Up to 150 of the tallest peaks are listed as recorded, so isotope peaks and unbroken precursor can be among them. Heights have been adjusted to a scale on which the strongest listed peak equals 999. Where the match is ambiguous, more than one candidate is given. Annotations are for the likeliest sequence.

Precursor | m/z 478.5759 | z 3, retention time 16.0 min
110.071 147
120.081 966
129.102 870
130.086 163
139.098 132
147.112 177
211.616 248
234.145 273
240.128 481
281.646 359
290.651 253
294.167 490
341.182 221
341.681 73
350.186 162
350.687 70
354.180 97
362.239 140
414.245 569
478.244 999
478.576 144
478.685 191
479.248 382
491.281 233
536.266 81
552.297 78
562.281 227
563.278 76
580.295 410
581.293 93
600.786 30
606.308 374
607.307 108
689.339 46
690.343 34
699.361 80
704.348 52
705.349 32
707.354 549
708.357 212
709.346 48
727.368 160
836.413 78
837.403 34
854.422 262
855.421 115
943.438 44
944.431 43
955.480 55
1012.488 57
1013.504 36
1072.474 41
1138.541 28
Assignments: 110.071 [immonium H]; 120.081 [immonium F]; 129.102 [y1-H2O]; 130.086 [y1-NH3]; 147.112 [y1]; 211.616 [b3++]; 234.145 [y2]; 240.128 [b4++]; 281.646 [b5-H2O++]; 290.651 [b5++]; 294.167 [b2]; 354.180 [y6++]; 362.239 [y3]; 478.576 [precursor+++]; 491.281 [y4]; 552.297 [a5]; 562.281 [b5-H2O]; 580.295 [b5]; 581.293 [b5 isotope]; 600.786 [b10++]; 606.308 [y5]; 607.307 [y5 isotope]; 689.339 [y6-H2O]; 690.343 [y6-H2O isotope]; 707.354 [y6]; 708.357 [y6 isotope]; 709.346 [b6-H2O]; 727.368 [b6]; 836.413 [y7-H2O]; 837.403 [y7-NH3]; 854.422 [y7]; 855.421 [y7 isotope]; 943.438 [b8]; 955.480 [y8]; 1012.488 [y9]; 1072.474 [b9]
Proposed sequence: RHQGTFTDEKSK
Confidence: 99%
Elemental formula: C60H96N20O21
Monoisotopic mass: 1432.7059 Da
Mass error: -0.0 ppm
Explained intensity: 71%
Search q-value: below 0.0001
From protein: SWI/SNF complex subunit SMARCC1 (Smarcc1, P97496)
Protein's organism: Mus musculus
Observed mass: 1432.706 Da
Residues whose order the peaks leave open: R1-H2

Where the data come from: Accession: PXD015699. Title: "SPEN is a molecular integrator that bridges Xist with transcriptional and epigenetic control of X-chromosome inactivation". organism=Mus musculus. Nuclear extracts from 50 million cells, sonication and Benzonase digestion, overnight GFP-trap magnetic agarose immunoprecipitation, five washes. Experimental condition: material: nuclear extract; extract: GFP-trap immunoprecipitate. Digested with trypsin. Fragmentation: HCD; instrument: Q Exactive HF-X.